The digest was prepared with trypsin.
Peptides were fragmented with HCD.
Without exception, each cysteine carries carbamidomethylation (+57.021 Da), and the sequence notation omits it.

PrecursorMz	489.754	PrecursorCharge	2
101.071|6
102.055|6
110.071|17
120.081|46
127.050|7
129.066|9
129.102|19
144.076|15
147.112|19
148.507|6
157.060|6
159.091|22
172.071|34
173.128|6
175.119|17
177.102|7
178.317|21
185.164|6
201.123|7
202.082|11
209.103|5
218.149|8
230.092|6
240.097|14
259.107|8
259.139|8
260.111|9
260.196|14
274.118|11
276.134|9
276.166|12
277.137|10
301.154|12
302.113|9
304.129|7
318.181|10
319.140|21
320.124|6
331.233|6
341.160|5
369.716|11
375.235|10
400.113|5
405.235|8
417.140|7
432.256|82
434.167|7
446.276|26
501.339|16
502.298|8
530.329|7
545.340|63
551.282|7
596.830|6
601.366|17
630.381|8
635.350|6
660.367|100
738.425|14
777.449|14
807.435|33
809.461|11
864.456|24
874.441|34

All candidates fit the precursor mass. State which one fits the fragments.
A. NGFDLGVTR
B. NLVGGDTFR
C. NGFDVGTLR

Choice A (NGFDLGVTR). How many b and y ions does each candidate match? 11 for A, 2 for B and 9 for C.

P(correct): 99%
Ion assignments: 120.081 [F immonium], 144.076 [a2], 172.071 [b2], 173.128 [int VT-CO], 175.119 [y1], 201.123 [int VT], 259.139 [y2-NH3], 276.166 [y2], 302.113 [b3-NH3], 319.140 [b3], 320.124 [int GFD], 375.235 [y3], 417.140 [b4-NH3], 432.256 [y4], 434.167 [b4], 545.340 [y5], 660.367 [y6], 807.435 [y7], 864.456 [y8]